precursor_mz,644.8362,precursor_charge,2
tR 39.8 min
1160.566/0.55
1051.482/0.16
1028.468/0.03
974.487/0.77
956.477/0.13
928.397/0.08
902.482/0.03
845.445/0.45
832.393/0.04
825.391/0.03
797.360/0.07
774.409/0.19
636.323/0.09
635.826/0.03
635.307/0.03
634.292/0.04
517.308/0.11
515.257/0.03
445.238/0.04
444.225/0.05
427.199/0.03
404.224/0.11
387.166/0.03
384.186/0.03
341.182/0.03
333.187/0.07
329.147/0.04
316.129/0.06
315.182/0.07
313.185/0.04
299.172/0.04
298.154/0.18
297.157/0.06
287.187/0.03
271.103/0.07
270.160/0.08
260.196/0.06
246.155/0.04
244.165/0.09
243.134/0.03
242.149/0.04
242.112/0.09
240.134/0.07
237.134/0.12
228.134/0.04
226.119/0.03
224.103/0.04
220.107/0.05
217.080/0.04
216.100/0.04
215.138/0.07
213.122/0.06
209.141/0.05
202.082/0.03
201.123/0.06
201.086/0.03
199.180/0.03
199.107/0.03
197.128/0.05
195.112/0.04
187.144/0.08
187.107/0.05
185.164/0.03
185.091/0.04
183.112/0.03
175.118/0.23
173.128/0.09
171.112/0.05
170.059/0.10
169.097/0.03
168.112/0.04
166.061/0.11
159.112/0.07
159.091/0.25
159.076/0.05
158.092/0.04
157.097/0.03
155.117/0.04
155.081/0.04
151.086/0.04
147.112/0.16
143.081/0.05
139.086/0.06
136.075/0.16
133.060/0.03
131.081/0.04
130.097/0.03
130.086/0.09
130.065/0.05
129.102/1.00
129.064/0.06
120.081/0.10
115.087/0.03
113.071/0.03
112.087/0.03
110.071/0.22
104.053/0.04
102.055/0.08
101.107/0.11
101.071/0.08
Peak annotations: 974.487 [y(9)], 1160.566 [y(10)], 845.445 [y(8)], 159.091 [immonium W], 175.118 [y(1)], 774.409 [y(7)], 298.154 [b(2)-17], 956.477 [b(8)], 404.224 [y(4)], 101.107 [a(1)], 517.308 [y(5)], 636.323 [precursor-17^2], 101.071 [immonium Q], 102.055 [immonium E], 333.187 [y(3)], 315.182 [b(2)], 444.225 [b(3)], 158.092 [y(1)-17], 246.155 [y(2)], 329.147 [int. AEQ], 313.185 [int. QLA], 112.087 [immonium R-17], 287.187 [a(2)], 387.166 [int. WEA], 515.257 [b(4)], 427.199 [b(3)-17], 635.826 [precursor-18^2]
Candidate peptides:
1. KWEAEQLASAR 99%
Monoisotopic mass: 1287.6571 Da
Precursor error: +0.5 ppm
Share of listed intensity explained: 43%
Bond coverage: 9 of 10
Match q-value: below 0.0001
Protein: RNA helicase (l(2)37Cb, Q9VIZ3)
Residues: 181-191
Precursor neutral mass: 1287.658 Da
Order not shown by the fragments: E5-Q6

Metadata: The biological material was derived from Drosophila melanogaster. Digestion enzyme: trypsin. Instrument used: Q Exactive. Fragmentation used: HCD.